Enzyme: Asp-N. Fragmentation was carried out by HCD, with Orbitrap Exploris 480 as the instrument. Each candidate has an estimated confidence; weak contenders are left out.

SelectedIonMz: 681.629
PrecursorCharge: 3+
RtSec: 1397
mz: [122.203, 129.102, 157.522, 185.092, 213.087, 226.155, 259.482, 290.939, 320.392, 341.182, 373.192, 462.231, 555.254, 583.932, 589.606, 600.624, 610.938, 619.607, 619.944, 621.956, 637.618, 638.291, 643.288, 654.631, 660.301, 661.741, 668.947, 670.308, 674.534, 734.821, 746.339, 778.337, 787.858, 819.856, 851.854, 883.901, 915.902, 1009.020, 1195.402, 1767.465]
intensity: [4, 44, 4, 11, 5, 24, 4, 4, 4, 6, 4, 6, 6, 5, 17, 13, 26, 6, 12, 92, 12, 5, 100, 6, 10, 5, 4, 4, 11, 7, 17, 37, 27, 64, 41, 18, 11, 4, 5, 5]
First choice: DPKM[Oxidation]SETERQSM[Oxidation]ESERA
Reliability: good, 90%
Other candidates: -
Calculated monoisotopic mass: 2041.8681 Da
Share of listed intensity explained: 53%
Bonds covered: 7 of 16
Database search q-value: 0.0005
Order taken from the database: E6-E8, R9-E13, S14-A17
Fragment matches: [(643.29, "y16^3"), (819.86, "y14-CH4SO^2"), (851.85, "y14^2"), (778.34, "y13^2"), (610.94, "y15^3"), (883.90, "y15-CH4SO^2"), (746.34, "y13-CH4SO^2"), (915.90, "y15^2"), (185.09, "a2"), (660.30, "parent-CH4SO^3"), (734.82, "y12^2"), (555.25, "y9^2"), (462.23, "y4"), (341.18, "b3"), (213.09, "b2")]